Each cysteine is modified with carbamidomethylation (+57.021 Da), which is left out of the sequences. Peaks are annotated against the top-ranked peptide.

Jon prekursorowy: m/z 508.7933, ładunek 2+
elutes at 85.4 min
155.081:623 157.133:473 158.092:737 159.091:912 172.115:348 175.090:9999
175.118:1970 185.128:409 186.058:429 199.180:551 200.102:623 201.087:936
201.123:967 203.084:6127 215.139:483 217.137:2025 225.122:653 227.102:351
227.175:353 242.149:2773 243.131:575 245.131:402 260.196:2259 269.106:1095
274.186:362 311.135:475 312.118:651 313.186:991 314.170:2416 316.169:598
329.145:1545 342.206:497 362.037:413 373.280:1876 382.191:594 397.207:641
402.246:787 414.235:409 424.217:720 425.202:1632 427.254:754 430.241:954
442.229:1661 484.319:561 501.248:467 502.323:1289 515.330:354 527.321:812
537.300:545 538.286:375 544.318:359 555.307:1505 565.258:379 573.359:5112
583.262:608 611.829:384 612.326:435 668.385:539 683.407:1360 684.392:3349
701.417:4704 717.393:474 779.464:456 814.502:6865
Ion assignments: {"y2": 260.20, "y3": 373.28, "y4": 502.32, "y5": 573.36, "y6": 701.42, "y7": 814.50, "b2": 203.08, "b3": 316.17, "y6-H2O": 683.41, "y6-NH3": 684.39, "y6-H2O^2+": 342.21, "a2": 175.09, "internal-LL-CO": 199.18, "internal-QA": 200.10, "internal-AE": 201.09, "internal-EL-CO": 215.14, "internal-ML-CO": 217.14, "internal-EL-H2O": 225.12, "internal-LL": 227.18, "internal-LQ": 242.15, "internal-EL": 243.13, "internal-ML": 245.13, "internal-QAE-H2O": 311.14, "internal-LQA": 313.19, "internal-AEL": 314.17, "internal-QAE": 329.15, "internal-AELL": 427.25, "internal-LQAE": 442.23}
Top hit: AMLQAELLK, probability 0.99
PTMs: none
Precursor error: -1.5 ppm
Matched intensity: 72%
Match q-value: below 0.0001
Taxon: Ruegeria pomeroyi
Neutral mass: 1015.572 Da

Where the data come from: Organisms in this study: Alteromonas macleodii and Ruegeria pomeroyi DSS-3. Proteolytic enzyme: trypsin. Data acquired on Orbitrap Fusion.